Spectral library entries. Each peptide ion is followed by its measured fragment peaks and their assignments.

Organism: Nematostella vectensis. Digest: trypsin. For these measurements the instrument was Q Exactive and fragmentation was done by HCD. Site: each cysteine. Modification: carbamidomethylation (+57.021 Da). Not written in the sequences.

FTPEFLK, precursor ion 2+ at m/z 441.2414
- 120.081: 999 imm. F
- 221.128: 789 a2+
- 176.107: 776
- 86.097: 614 imm. L/I
- 579.336: 461
- 191.082: 450
- 633.361: 441 y5+
- 290.172: 367
- 70.066: 363 imm. P
- 317.183: 334 y5++
- 227.103: 291 PE internal
- 249.123: 276 b2+
- 374.170: 274 PEF internal
- 163.086: 248
- 73.350: 234
- 147.113: 162 y1+
- 129.102: 160 y1-H2O+
- 72.081: 140
- 383.214: 137
- 407.267: 136 y3+
- 73.345: 106
- 110.072: 100
- 159.092: 96
- 74.061: 92 imm. T
- 203.120: 88
- 233.165: 83
- 129.055: 79
- 136.076: 78
- 186.092: 75
- 84.081: 72 imm. K-NH3
- 536.308: 70 y4+
- 169.134: 44
- 260.197: 43 y2+
- 459.260: 43
- 130.086: 41 y1-NH3+
- 155.118: 36
- 175.119: 36
- 734.412: 34 y6+
- 317.128: 33
- 88.040: 32
- 487.255: 32 PEFL internal
- 143.118: 29
- 133.044: 28
- 97.932: 27
- 199.106: 26 TP internal
- 229.154: 25
- 425.217: 25
- 362.651: 25
- 482.284: 24
- 521.281: 24
- 222.306: 22
- 97.937: 21
- 104.053: 21
- 78.201: 20
- 166.085: 20
- 107.989: 20
- 84.816: 20
- 126.147: 20
- 80.460: 19
- 75.619: 19
- 147.066: 19
- 116.071: 18
- 84.086: 18
- 69.800: 18
Match probability: 0.99

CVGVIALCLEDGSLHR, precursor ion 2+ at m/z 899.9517
- 317.128: 999 b3+
- 1270.626: 954 y11+
- 178.053: 883
- 1189.605: 713
- 1383.697: 604 y12+
- 232.111: 601 a2+
- 569.316: 561 y5+
- 260.106: 553 b2+
- 1086.503: 542 y9+
- 388.202: 495 a4+
- 416.197: 380 b4+
- 1199.586: 327 y10+
- 175.119: 257 y1+
- 684.341: 218 y6+
- 210.026: 209
- 1540.805: 190 y14+ isotope
- 813.384: 182 y7+
- 1539.797: 177 y14+
- 926.469: 164 y8+
- 847.428: 156
- 129.102: 151
- 600.317: 138 b6+
- 891.445: 130 precursor-NH3++
- 133.043: 90 a1+
- 770.397: 82 y14++
- 845.447: 76
- 572.322: 70 a6+
- 1088.493: 69
- 846.927: 68
- 341.218: 68 GVIA internal
- 312.178: 66 y2+
- 487.235: 63
- 246.090: 62
- 529.280: 58 b5+
- 601.334: 58
- 430.210: 53
- 1253.585: 51 y11-NH3+
- 215.083: 50
- 169.097: 50
- 325.186: 49
- 928.456: 49
- 187.089: 48
- 136.076: 48
- 1483.765: 47
- 635.816: 47 y11++
- 593.095: 46
- 753.365: 43
- 345.158: 43 ALC internal
- 1191.616: 43
- 636.305: 43
- 251.150: 41 LH internal
- 147.113: 41
- 782.419: 38
- 353.216: 37
- 377.193: 35
- 368.177: 34
- 230.114: 33
- 257.616: 31
Match probability: 0.99

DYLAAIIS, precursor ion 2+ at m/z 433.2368
- 86.097: 999 imm. L/I
- 106.050: 493 y1+
- 98.985: 152
- 534.257: 145 b5+
- 251.102: 144 a2+
- 463.219: 129 b4+
- 73.253: 129
- 392.181: 105 b3+
- 279.100: 90 b2+
- 325.043: 86
- 256.166: 76 LAA internal
- 73.257: 73
- 219.134: 66 y2+
- 72.082: 59
- 210.950: 56
- 120.081: 56
- 136.076: 55 imm. Y
- 312.022: 45
- 103.022: 44
- 86.102: 29
- 69.071: 29
- 185.128: 28 LA internal
- 97.935: 27
- 88.040: 26 a1+
- 208.953: 25
- 277.155: 24 YL internal
- 280.050: 22
- 421.170: 22
- 371.192: 21
- 506.264: 19 a5+
- 211.144: 19
- 489.234: 17
- 369.253: 16 LAAI internal
- 201.124: 15 y2-H2O+
- 189.879: 14
- 233.093: 13
- 134.993: 13
- 698.286: 12
- 66.208: 12
- 124.177: 12
- 83.324: 12
- 300.158: 12
- 129.102: 12
- 85.011: 12
- 157.135: 11 LA-CO internal
- 130.087: 11
- 122.447: 11
- 90.627: 11
- 245.248: 11
- 95.442: 10
Match probability: 0.99

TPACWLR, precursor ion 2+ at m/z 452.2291
- 70.066: 999 imm. P
- 86.097: 740 imm. L/I
- 401.705: 734 y6++
- 74.061: 298 a1+
- 705.350: 262 y5+
- 129.102: 255
- 171.113: 254 a2+
- 395.687: 247
- 72.081: 201
- 175.119: 195 y1+
- 634.311: 184 y4+
- 199.108: 160 b2+
- 474.283: 137 y3+
- 507.235: 131
- 92.017: 130
- 141.102: 126 PA-CO internal
- 169.097: 125 PA internal
- 84.081: 122
- 87.056: 113
- 110.072: 110
- 84.045: 100
- 199.181: 100
- 159.113: 99
- 136.075: 93
- 120.081: 92
- 693.314: 90
- 321.264: 86
- 85.011: 72
- 183.150: 69
- 284.139: 63
- 159.092: 61 imm. W
- 631.392: 60
- 386.682: 59
- 247.181: 57
- 125.071: 53
- 802.400: 53 y6+
- 344.715: 50
- 155.081: 50
- 204.134: 49
- 201.123: 48
- 443.221: 47 precursor-H2O++
- 153.102: 47
- 288.202: 45 y2+
- 147.113: 43
- 187.144: 42
- 129.139: 41
- 133.043: 41 imm. C(cam)
- 229.119: 41
- 159.077: 40
- 676.329: 40
- 211.144: 38
- 329.128: 36 PAC internal
- 252.133: 36 b3-H2O+
- 256.144: 35
- 187.108: 34
- 317.658: 34 y4++
- 675.326: 33
- 101.071: 33
- 406.188: 32
- 104.053: 31
- 88.040: 31
- 185.128: 31
- 227.175: 31
- 270.144: 31 b3+
Match probability: 0.99

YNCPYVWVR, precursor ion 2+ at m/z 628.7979
- 136.076: 999 imm. Y
- 213.160: 805
- 185.165: 778
- 120.081: 526
- 814.384: 478
- 819.451: 439 y6+
- 249.160: 438
- 743.352: 425
- 945.423: 411
- 1044.491: 393
- 129.102: 352
- 979.496: 266
- 278.113: 249 b2+
- 133.043: 245 imm. C(cam)
- 147.113: 189
- 175.119: 189 y1+
- 203.121: 188
- 312.229: 185
- 277.155: 180
- 253.093: 163
- 143.118: 157
- 110.071: 150
- 533.267: 143
- 885.430: 141
- 580.286: 139
- 171.113: 128
- 231.116: 123
- 257.162: 117 y2-NH3+
- 275.170: 115
- 130.087: 108
- 680.335: 105
- 460.267: 101 y3+
- 509.249: 91
- 978.506: 88
- 104.053: 86
- 233.093: 85
- 880.441: 84
- 722.402: 83 y5+
- 97.935: 72
- 438.145: 71 b3+
- 261.087: 70 b2-NH3+
- 879.446: 70
- 406.213: 67
- 155.118: 64
- 87.101: 63
- 559.336: 63 y4+
- 132.077: 61
- 370.245: 61
- 244.166: 61
- 856.927: 59
- 274.188: 57 y2+
- 292.130: 57
- 1008.535: 52
- 201.123: 50
- 218.150: 35
- 102.056: 35
- 230.114: 34
- 285.155: 33
- 136.065: 33
- 524.780: 33
- 91.055: 33
- 302.154: 33
- 415.236: 33
- 101.072: 32
Match probability: 0.99